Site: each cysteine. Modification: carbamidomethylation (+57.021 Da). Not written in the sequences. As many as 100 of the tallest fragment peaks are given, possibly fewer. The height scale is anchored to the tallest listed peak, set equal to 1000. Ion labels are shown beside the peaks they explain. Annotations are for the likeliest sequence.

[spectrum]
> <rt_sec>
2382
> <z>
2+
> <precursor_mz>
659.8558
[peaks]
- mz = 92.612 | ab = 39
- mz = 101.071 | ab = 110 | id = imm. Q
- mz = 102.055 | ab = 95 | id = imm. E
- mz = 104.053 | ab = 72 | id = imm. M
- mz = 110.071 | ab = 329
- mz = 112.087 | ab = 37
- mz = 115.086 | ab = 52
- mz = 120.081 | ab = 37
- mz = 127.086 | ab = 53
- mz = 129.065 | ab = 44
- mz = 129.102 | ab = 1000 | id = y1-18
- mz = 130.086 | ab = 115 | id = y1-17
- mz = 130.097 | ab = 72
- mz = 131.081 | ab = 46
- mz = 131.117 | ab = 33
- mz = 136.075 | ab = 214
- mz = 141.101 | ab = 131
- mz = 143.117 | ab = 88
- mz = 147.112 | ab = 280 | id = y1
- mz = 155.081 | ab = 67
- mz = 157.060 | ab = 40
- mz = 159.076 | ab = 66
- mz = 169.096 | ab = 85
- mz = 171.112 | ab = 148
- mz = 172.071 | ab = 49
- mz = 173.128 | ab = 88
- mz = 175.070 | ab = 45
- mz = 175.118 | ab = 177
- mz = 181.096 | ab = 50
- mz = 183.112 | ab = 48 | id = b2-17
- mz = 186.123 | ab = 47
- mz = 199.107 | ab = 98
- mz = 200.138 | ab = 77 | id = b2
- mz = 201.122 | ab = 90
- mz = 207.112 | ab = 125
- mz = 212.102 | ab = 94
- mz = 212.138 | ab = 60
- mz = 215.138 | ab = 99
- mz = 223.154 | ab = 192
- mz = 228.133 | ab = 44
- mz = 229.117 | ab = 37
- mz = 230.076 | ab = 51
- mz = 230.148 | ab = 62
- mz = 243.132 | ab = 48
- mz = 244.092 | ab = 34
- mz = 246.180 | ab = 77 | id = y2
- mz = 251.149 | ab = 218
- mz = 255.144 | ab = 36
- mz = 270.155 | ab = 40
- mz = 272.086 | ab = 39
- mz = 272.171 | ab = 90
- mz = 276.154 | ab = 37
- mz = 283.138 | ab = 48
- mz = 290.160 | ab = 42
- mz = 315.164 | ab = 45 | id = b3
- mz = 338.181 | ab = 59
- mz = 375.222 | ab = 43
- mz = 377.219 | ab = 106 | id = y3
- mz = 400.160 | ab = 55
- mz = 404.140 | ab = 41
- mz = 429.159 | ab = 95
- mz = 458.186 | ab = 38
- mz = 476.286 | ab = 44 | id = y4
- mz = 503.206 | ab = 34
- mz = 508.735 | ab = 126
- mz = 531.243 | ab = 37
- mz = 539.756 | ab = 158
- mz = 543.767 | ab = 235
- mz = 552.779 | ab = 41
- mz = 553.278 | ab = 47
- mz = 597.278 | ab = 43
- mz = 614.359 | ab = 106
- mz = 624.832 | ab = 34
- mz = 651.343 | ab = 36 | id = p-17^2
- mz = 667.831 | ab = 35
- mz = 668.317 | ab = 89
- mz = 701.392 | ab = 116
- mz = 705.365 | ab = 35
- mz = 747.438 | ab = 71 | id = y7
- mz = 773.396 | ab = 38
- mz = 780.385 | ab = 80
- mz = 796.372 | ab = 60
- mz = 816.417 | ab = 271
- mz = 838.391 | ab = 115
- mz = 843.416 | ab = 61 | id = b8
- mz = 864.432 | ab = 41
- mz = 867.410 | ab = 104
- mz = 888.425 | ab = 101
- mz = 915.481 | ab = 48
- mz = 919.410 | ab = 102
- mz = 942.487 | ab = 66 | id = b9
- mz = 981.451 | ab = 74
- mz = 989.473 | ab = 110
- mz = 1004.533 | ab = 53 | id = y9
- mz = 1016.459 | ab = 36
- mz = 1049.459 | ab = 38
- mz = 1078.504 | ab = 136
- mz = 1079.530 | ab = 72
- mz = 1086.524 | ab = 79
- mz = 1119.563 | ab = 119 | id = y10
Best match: AKDEQSALVMVK
Estimated confidence: high
Modified residues: none | Molecular formula: C56H99N15O19S | Monoisotopic mass: 1317.6962 Da | Error: +0.6 ppm | Share of listed intensity explained: 27% | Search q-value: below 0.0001 | Source protein: Spectrin beta chain (SPTBN2, A0A671YL46) | Location: 1623-1634 | Measured neutral mass: 1317.697 Da | Residues whose order the peaks leave open: A1-K2, E4-Q5, S6-L8
Probably mixed in: YAPTDDPSVVEK/2 at m/z 660.82, with y2 276.154 | y3 375.222 | y7 773.396 | y8 888.425 | y9 989.473 | y10 1086.524

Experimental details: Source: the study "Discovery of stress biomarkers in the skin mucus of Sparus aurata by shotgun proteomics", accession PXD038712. The sample was obtained from Sparus aurata. Protease used: trypsin. Measurements were performed with Q Exactive as the instrument.